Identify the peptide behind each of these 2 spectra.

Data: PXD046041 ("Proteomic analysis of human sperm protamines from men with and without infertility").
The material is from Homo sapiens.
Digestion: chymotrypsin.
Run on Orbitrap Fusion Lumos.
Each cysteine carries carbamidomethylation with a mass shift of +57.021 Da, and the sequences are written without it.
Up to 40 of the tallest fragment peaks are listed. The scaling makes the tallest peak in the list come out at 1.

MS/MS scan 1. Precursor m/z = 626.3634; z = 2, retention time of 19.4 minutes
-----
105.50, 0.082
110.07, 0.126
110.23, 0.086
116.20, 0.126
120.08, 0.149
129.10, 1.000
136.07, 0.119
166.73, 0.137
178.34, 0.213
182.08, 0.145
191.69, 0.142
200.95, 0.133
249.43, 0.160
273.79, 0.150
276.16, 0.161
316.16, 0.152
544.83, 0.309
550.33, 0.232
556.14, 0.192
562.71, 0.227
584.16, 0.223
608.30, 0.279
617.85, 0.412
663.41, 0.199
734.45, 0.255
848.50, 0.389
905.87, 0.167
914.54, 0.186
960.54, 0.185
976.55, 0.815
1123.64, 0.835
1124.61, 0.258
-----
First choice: KFQNALLVRY - secure, 99%
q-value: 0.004
Source protein: Albumin (ALB, P02768)
Order not fixed by the main ion series: K1-F2, L7-V8
Labelled peaks: 182.08 is y1 | 550.33 is y4 | 663.41 is y5 | 734.45 is y6 | 848.50 is y7 | 976.55 is y8 | 914.54 is b8 | 617.85 is precursor-NH3^2 | 120.08 is immonium F | 136.07 is immonium Y

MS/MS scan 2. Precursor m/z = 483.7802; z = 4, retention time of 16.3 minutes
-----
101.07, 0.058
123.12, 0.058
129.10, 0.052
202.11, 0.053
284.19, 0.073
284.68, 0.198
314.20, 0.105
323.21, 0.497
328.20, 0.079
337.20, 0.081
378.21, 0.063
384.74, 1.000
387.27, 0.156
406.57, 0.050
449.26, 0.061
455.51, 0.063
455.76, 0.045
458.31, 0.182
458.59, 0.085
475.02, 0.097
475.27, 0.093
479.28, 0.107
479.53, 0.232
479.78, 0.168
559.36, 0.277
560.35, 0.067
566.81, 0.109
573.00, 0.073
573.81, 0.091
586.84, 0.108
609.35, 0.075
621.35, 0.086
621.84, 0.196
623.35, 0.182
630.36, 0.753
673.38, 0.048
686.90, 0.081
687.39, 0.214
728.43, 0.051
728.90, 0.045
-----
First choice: SKRSTISSREIQTAVRL - secure, 99%
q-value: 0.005
Source protein: Histone H2B type 1-A (H2BC1, Q96A08)
Order not fixed by the main ion series: S1-K2, R3-T5, S8-E10, V15-L17
Labelled peaks: 387.27 is y3 | 458.31 is y4 | 559.36 is y5 | 586.84 is y10^2 | 630.36 is y11^2 | 686.90 is y12^2 | 573.00 is y15^3 | 337.20 is b6^2 | 566.81 is b10^2 | 378.21 is b10^3 | 623.35 is b11^2 | 458.59 is b12^3 | 621.35 is y11-H2O^2 | 621.84 is y11-NH3^2 | 328.20 is b6-H2O^2 | 728.90 is b13-H2O^2 | 479.28 is precursor-H2O^4 | 479.53 is precursor-NH3^4 | 101.07 is immonium Q | 479.78 is precursor-NH3^4 M+1